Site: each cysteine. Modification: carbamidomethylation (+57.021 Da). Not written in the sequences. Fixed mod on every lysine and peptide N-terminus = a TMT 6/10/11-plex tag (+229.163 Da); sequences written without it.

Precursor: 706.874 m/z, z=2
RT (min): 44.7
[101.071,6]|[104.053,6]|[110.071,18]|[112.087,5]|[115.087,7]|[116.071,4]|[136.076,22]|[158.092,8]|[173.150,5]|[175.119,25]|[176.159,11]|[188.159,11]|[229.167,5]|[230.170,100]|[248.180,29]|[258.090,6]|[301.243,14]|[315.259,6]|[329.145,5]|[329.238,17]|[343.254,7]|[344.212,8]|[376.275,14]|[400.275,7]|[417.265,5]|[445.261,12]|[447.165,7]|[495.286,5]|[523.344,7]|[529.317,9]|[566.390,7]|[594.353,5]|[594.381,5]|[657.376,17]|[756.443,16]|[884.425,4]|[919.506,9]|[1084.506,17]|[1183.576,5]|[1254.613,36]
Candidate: VAEQVYMSTR (secure)
Theoretical neutral mass: 1411.7332 Da; Share of listed intensity explained: 56%; Bonds covered: 7 of 9; Taxon: Oreochromis niloticus; Precursor neutral mass: 1411.733 Da
Matched peaks:
101.071 Imm-Q
104.053 Imm-M
112.087 Imm-R-NH3
136.076 Imm-Y
158.092 y1-NH3
175.119 y1
230.170 tag ion
301.243 a1
329.145 internal AEQ
329.238 b1
400.275 b2
529.317 b3
657.376 b4
756.443 b5
884.425 y7
919.506 b6
1084.506 y9

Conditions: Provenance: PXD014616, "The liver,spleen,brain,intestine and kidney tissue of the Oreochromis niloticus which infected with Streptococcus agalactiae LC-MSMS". Derived from Oreochromis niloticus niloticus. Sample details: fraction: 10. Proteolysis was carried out with trypsin. The peptide ions were fragmented by HCD; the mass spectrometer was Q Exactive.